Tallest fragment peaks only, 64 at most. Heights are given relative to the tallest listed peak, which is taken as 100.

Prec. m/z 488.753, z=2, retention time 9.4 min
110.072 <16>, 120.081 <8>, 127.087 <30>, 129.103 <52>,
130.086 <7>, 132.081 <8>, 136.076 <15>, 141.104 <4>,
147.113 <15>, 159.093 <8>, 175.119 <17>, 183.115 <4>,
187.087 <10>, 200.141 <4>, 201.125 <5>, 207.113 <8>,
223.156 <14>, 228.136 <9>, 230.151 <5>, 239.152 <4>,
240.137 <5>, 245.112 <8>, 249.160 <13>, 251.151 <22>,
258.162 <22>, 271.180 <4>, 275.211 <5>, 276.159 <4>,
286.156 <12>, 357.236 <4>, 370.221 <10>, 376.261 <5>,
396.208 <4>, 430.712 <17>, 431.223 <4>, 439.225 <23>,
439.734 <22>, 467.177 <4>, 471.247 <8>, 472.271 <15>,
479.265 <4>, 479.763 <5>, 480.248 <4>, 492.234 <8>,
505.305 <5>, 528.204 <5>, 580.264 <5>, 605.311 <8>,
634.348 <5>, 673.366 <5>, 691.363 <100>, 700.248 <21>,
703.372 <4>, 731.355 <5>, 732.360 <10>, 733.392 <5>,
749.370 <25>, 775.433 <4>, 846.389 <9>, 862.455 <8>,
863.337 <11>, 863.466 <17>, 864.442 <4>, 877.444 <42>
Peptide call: INGSISEEK, probability 90%
Formula: C40H69N11O17
Calculated mass: 975.4873 Da
Matched intensity: 19%
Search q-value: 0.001
Protein: Protein-L-isoaspartate O-methyltransferase (pcm, Q6M116)
Protein's organism: Methanococcus maripaludis
Precursor neutral mass: 975.491 Da
What each peak is: y1-H2O at 129.103, y7 at 749.370, y1 at 147.113, y8-NH3 at 846.389, b2 at 228.136, y5 at 605.311, y4 at 492.234, y1-NH3 at 130.086, y7-H2O at 731.355, y2 at 276.159, a2 at 200.141

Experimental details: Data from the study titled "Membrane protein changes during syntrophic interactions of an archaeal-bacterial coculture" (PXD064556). Organisms in this study: Nitratidesulfovibrio vulgaris str. Hildenborough and Methanococcus maripaludis S2. Sample conditions: treatment: monoculture; material: whole cells; medium: CCMA medium, anaerobic, 37 °C; time: stationary phase. enzyme=trypsin. The mass spectrometer used was Orbitrap Exploris 480, with HCD as the fragmentation method.